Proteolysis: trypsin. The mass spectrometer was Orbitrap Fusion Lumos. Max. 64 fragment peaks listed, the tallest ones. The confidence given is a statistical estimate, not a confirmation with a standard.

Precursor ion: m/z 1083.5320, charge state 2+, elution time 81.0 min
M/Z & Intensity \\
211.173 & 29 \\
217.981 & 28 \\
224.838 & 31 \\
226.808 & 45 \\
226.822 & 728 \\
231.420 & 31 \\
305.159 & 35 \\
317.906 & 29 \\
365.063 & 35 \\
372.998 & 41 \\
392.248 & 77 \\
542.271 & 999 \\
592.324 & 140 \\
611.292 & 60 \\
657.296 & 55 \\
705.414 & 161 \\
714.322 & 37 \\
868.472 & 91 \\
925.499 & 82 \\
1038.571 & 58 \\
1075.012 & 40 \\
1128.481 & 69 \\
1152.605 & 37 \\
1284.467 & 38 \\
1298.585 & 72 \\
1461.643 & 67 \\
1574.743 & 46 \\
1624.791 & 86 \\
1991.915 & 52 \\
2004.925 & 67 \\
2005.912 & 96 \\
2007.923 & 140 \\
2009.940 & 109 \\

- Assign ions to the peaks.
  542.27  y4
657.30  y5 +N(+0.98)
714.32  y6 +G
1128.48  y9 +NNW
1298.59  y11 +GI
1461.64  y12 +Y
1574.74  y13 +L
392.25  b1 +(+304.21)-S
592.32  b3 +AE
705.41  b4 +L
868.47  b5 +Y
925.50  b6 +G
1038.57  b7 +I
1152.61  b8 +N
1624.79  b12
1991.92  b15 +GYF
305.16  y2-17
1075.01  precursor-17^2

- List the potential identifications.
  (+304.21)-SAELYGINNWGN(+0.98)GYFR 99%

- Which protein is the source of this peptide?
  Biosynthetic arginine decarboxylase (speA, Q6MQU4), residues 37 to 52.

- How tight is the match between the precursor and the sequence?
  -0.4 ppm, based on a calculated m/z of 1083.5324.

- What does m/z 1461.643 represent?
  It is y12 at m/z 1461.643: the last 12 residues (YGINNWGNGYFR), charge 1+.

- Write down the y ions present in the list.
  y4, y5, y6, y9, y11, y12 and y13.